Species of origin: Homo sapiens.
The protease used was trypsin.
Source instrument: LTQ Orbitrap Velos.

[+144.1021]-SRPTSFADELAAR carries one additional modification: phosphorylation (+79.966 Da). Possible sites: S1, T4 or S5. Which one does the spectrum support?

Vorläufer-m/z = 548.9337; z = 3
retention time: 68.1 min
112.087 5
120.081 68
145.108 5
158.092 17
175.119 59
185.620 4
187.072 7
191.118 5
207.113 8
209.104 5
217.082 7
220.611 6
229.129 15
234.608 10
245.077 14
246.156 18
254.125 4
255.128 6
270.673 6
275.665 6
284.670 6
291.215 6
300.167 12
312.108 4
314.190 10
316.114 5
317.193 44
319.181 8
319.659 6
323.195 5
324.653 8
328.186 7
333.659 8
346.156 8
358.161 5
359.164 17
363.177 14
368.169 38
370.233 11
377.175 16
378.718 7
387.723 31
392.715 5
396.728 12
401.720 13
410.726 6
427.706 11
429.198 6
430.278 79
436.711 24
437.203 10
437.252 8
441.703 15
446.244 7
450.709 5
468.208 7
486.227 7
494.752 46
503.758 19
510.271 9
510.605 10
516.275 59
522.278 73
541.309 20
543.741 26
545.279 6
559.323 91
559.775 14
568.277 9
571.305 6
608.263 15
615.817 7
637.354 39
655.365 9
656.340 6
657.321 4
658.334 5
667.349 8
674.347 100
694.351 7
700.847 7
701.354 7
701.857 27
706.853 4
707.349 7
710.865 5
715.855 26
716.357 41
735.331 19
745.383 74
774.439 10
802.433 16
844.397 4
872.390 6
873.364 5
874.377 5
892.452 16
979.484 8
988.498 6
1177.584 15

It is on S1, making the peptide [+144.1021]-S[+79.9663]RPTSFADELAAR. Take b2^2+ at 234.608, y12^2+ at 667.349 and y11 at 1177.584: this evidence fits S1 and not T4. A fit to b2^2+ at 234.608, b4^2+ at 333.659 and y11 at 1177.584 is obtained with S1 and not with S5.

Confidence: very strong, 99%
Matched peaks: 112.087 = immonium R-17, 120.081 = immonium F, 145.108 = whole tag, 158.092 = y1-17, 175.119 = y1, 185.620 = b2-98^2+, 187.072 = int. AD, 217.082 = int. DE-28, 229.129 = y2-17, 234.608 = b2^2+, 245.077 = int. DE, 246.156 = y2, 284.670 = b4-98^2+, 300.167 = y3-17, 312.108 = b1, 316.114 = int. ADE, 317.193 = y3, 324.653 = b4-18^2+, 328.186 = b5-98^2+, 333.659 = b4^2+, 358.161 = int. DEL, 368.169 = b5-18^2+, 370.233 = b2-98, 377.175 = b5^2+, 401.720 = b6-98^2+, 429.198 = int. ADEL, 430.278 = y4, 441.703 = b6-18^2+, 450.709 = b6^2+, 468.208 = b2, 486.227 = b7^2+, 494.752 = b8-98^2+, 516.275 = precursor-98^3+, 541.309 = y5-18, 543.741 = b8^2+, 559.323 = y5, 608.263 = b9^2+, 615.817 = b10-98^2+, 655.365 = b5-98, 656.340 = y6-18, 657.321 = y6-17, 667.349 = y12^2+, 674.347 = y6, 735.331 = b5-18, 745.383 = y7, 802.433 = b6-98, 892.452 = y8, 979.484 = y9, 988.498 = b8-98, 1177.584 = y11